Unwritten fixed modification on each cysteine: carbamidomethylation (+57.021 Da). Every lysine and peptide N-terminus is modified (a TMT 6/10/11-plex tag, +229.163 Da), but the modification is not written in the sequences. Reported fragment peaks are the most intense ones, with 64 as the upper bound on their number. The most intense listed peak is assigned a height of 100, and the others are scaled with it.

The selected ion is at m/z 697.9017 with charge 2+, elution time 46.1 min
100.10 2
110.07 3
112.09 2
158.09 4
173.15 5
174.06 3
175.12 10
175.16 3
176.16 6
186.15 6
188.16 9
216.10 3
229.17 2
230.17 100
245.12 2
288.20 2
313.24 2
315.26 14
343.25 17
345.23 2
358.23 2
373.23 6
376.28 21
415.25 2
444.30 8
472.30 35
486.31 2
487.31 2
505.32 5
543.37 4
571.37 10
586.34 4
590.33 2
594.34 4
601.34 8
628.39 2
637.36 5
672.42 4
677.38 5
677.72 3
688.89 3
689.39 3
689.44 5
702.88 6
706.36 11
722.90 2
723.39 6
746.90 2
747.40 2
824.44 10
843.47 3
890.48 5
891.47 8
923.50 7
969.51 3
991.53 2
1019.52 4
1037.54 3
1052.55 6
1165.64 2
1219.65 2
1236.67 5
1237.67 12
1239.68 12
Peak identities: y(1) = 376.28 | y(2) = 505.32 | y(3) = 723.39 | y(4) = 824.44 | y(5) = 923.50 | y(6) = 1052.55 | b(1) = 343.25 | b(2) = 472.30 | b(3) = 571.37 | b(4) = 672.42 | b(5) = 890.48 | b(6) = 1019.52 | y(2)-18 = 487.31 | y(3)-17 = 706.36 | a(1) = 315.26 | a(2) = 444.30 | a(3) = 543.37 | a(6) = 991.53 | precursor-17(2+) = 689.39 | intact tag = 230.17
Rank 1: LEVTW[Dioxidation]EK
Confidence in the match: probable
Modifications: dioxidation on W5
Elemental formula: C58[13C]8H105N11[15N]2O19
Mass error: +2.1 ppm
Share of listed intensity explained: 60%
Bonds covered: 6 of 6
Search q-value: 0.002
Protein match: Probable leucine--tRNA ligase, mitochondrial (Lars2, Q8VDC0)
Position in protein: 632-638
Protein's organism: Mus musculus
Observed mass: 1393.789 Da
Stretches of unproven order: none

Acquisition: organism=Mus musculus. The sample: strain: C57BL/6 background; material: tibialis anterior muscle; health: mixed: healthy and Duchenne muscular dystrophy models; time: 16 weeks of age; multiplexed genotypes: wild type, mdx, mdx52 (3 mice each); fraction: IEF fraction 53. Digestion: trypsin. For these measurements the instrument was Q Exactive and fragmentation was done by HCD.